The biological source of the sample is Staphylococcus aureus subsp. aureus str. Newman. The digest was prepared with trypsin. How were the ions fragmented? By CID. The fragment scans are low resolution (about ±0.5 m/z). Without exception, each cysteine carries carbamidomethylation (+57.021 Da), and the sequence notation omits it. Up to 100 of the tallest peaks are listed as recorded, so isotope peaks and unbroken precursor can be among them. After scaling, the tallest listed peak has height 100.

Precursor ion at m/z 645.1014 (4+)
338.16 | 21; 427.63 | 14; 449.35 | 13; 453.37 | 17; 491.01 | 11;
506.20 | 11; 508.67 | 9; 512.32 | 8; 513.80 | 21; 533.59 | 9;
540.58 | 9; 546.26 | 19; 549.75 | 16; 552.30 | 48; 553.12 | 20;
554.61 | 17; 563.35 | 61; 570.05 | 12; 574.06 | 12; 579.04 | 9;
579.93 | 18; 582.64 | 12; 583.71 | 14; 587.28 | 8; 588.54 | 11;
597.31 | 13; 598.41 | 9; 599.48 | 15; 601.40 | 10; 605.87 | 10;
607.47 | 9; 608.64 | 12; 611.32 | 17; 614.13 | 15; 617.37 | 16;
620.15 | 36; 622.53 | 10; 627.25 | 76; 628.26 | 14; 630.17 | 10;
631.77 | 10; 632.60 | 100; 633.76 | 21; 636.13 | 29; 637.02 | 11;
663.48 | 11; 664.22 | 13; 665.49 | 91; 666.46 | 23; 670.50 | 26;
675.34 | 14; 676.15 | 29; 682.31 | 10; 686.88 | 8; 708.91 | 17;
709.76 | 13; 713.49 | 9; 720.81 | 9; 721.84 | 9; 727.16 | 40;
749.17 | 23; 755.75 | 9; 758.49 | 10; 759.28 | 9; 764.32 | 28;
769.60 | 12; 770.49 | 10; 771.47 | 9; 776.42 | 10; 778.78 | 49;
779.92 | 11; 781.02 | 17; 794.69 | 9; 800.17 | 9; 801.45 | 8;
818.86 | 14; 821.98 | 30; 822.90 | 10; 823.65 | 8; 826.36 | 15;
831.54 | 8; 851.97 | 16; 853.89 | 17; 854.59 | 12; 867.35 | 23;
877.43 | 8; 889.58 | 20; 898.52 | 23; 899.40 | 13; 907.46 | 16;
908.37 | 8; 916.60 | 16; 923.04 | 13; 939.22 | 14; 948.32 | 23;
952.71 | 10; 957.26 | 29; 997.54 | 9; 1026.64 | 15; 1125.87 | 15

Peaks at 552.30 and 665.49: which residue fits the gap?
The gap is 113.19, which matches leucine or isoleucine (L/I), residue mass 113.08.

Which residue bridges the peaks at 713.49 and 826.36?
Gap of 112.87 observed, consistent with residue mass 113.08 for leucine or isoleucine (L/I).

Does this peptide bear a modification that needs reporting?
Nope.

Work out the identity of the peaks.
- 338.16: y2
- 552.30: y4
- 553.12: y4 M+1
- 563.35: b10++
- 620.15: b11++
- 627.25: y11++
- 663.48: b12++
- 665.49: y5
- 666.46: y5 M+1
- 670.50: y12++
- 713.49: b6
- 727.16: y13++
- 764.32: y6 or b14++
- 776.42: y14++
- 826.36: b7
- 907.46: b17++
- 957.26: b18++
- 997.54: y18++
- 1026.64: b9

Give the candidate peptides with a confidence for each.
{"KQLVDEIAEVLSNSVSTVIVDYR": "high"}

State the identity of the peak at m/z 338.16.
The m/z 338.16 peak is y2, meaning the last 2 residues (YR), charge 1+.

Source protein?
Large ribosomal subunit protein uL10 (rplJ, A6QEJ1), residues 9 to 31.